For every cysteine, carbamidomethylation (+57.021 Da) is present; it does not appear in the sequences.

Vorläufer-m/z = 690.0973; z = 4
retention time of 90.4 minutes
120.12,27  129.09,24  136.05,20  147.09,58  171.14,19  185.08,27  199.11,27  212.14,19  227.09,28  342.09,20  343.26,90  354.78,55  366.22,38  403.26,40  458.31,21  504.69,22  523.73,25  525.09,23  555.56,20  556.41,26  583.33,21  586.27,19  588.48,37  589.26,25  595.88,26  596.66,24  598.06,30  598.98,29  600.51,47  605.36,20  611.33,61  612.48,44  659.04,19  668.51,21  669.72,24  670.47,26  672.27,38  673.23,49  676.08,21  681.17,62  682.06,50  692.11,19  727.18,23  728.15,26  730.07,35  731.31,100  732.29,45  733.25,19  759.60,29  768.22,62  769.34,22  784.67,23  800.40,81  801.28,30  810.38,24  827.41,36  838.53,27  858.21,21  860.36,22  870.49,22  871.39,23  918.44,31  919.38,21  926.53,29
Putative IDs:
1) EDDPNTRTNFDNDIALVQLKDPVK (prob. 99%)
Modifications: none | Elemental formula: C118H189N33O43 | Monoisotopic mass: 2756.3617 Da | Mass error: -0.6 ppm | Bond coverage: 13 of 23 | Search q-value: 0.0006
Peak annotations: immonium F 120.12; y1-H2O 129.09; y1 147.09; b2-H2O 227.09; b3-H2O 342.09; y3 343.26; y4 458.31; y5 586.27; b10 2+ 595.88; b6 672.27; y13 2+ 727.18; y19 3+ 730.07; b13 2+ or y20 3+ 768.22; y14 2+ 784.67; y21 3+ 800.40; b7-H2O or y7-NH3 810.38; y7 827.41; y15 2+ 858.21; b15 2+ 860.36; y8 926.53

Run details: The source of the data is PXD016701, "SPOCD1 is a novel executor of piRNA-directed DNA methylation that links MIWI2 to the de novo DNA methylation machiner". Biological source: Mus musculus. The sample: material: foetal testis; time: embryonic day 16.5; genotype: wild type; treatment: benzonase; extract: anti-HA immunoprecipitation. Proteins were proteolysed with trypsin. Recorded with HCD fragmentation (instrument: Orbitrap Fusion Lumos). Fragment tolerance: 0.5 m/z.